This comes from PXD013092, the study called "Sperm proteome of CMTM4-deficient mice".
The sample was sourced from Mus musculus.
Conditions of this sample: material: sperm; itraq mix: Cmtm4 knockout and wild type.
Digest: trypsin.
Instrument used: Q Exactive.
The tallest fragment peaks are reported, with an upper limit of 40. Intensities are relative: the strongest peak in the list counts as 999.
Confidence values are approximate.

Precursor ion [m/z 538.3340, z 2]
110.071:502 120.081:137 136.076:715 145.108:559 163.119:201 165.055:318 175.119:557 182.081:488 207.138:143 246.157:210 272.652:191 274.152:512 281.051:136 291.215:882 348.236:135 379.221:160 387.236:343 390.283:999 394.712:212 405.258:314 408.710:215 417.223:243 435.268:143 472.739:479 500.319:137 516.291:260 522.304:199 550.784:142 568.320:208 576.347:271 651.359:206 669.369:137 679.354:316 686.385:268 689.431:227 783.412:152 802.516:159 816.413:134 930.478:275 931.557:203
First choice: [+144.1021]-EIIADVK[+144.1021]
Confidence: 99%
Modifications: an iTRAQ 4-plex tag on the N-terminus and an iTRAQ 4-plex tag on K7
Precursor mass error: +0.6 ppm
Intensity explained: 38%
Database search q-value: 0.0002
Protein: Ran-binding protein 17 (Ranbp17, Q99NF8)
Protein positions: 131-137
Observed mass: 1074.653 Da
Peak labels:
291.215,y1
390.283,y2
576.347,y4
689.431,y5
802.516,y6
274.152,b1
387.236,b2
500.319,b3
686.385,b5
246.157,a1
145.108,tag ion